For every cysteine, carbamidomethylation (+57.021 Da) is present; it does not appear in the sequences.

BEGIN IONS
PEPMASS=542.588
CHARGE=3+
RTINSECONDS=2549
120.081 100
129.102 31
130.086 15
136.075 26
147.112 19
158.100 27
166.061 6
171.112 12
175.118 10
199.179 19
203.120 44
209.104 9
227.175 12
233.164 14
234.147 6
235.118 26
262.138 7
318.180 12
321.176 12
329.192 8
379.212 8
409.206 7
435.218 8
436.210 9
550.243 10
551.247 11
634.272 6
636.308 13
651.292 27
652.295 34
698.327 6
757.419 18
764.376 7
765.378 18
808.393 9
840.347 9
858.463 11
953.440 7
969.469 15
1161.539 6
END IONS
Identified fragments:
| m/z | ion |
|---|---|
| 147.112 | y1 |
| 262.138 | y2 |
| 409.206 | y3 |
| 840.347 | y7 |
| 953.440 | y8 |
| 1161.539 | y10 |
| 698.327 | y12^2+ |
| 129.102 | y1-18 |
| 130.086 | y1-17 |
| 203.120 | a2 |
| 120.081 | imm(F) |
Best candidate: MVPHAHLGENMFDK (confidence 0.99)
Elemental formula: C71H108N20O20S2 | Matched intensity: 38% | Precursor neutral mass: 1624.742 Da | Order not fixed by the main ion series: M1-V2, P3-H4, A5-H6, G8-M11

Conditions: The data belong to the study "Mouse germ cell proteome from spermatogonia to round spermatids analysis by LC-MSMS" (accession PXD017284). Taxon: Mus musculus. Sample details: material: male germ cells; fraction: fraction 3. Peptides were generated by digestion with trypsin. Fragmentation: HCD; instrument: Q Exactive HF.